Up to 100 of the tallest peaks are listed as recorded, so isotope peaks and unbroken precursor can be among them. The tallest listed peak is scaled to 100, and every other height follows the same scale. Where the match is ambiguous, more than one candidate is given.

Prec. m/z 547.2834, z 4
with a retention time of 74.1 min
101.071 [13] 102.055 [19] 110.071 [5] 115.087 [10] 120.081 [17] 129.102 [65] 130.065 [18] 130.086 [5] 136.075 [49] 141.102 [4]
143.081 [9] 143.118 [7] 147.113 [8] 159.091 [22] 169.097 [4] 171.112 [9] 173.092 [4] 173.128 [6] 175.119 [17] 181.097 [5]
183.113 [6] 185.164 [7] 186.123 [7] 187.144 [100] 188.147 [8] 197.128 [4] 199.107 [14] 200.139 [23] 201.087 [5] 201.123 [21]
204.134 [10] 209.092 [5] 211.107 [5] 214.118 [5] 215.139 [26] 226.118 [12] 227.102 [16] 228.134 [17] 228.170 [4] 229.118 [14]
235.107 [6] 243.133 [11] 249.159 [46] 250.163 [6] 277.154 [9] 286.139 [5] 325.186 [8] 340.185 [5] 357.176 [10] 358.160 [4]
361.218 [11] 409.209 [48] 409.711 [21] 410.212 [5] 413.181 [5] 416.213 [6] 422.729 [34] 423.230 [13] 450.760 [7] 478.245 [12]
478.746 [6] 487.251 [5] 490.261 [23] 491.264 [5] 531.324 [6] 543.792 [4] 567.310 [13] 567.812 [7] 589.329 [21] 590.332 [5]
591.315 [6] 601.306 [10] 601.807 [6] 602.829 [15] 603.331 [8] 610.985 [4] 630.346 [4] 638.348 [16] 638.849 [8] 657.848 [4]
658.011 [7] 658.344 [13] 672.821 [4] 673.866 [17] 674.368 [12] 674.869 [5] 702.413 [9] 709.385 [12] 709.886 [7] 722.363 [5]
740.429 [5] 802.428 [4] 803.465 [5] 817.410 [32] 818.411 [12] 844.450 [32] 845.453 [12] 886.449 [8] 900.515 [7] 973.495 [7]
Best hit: NLEPEWAAAASEVKEQTKGK, probability 0.99
PTMs: none; Formula: C95H152N26O33; Monoisotopic mass: 2185.1015 Da; Error: +1.4 ppm; Share of listed intensity explained: 27%; From protein: Protein disulfide-isomerase A6 (PDIA6, Q15084); Protein positions: 195-214; Taxon: Homo sapiens; Observed mass: 2185.104 Da; Order not shown by the fragments: N1-L2, P4-E5, S11-K18
Peaks accounted for: 101.071 [imm(Q)], 102.055 [imm(E)], 129.102 [y(1)-H2O], 130.086 [y(1)-NH3], 147.113 [y(1)], 159.091 [imm(W)], 186.123 [y(2)-H2O], 200.139 [a(2)], 204.134 [y(2)], 211.107 [b(2)-NH3], 228.134 [b(2)], 357.176 [b(3)], 450.760 [y(8)-NH3²⁺], 567.310 [y(10)²⁺], 567.812 [y(10)²⁺+i], 602.829 [y(11)²⁺], 603.331 [y(11)²⁺+i], 638.348 [y(12)²⁺], 638.849 [y(12)²⁺+i], 673.866 [y(13)²⁺], 674.368 [y(13)²⁺+i], 674.869 [y(13)²⁺+2i], 709.385 [y(14)²⁺], 709.886 [y(14)²⁺+i], 802.428 [y(15)²⁺], 900.515 [y(8)-NH3]
Apparently also in the isolation window: TLTGKEIEIDIEPTDKVER, charge 4, m/z 547.30; its peaks: 175.119 [y(1)], 215.139 [b(2)], 531.324 [y(4)], 630.346 [b(6)], 844.450 [y(7)], 973.495 [y(8)]

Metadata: Species: Homo sapiens. Sample details: method: strong cation exchange fractionation; extract: strong cation exchange peptide fraction; fraction: SCX fraction 5. The proteins had been digested by trypsin. Precursor fragmentation: HCD.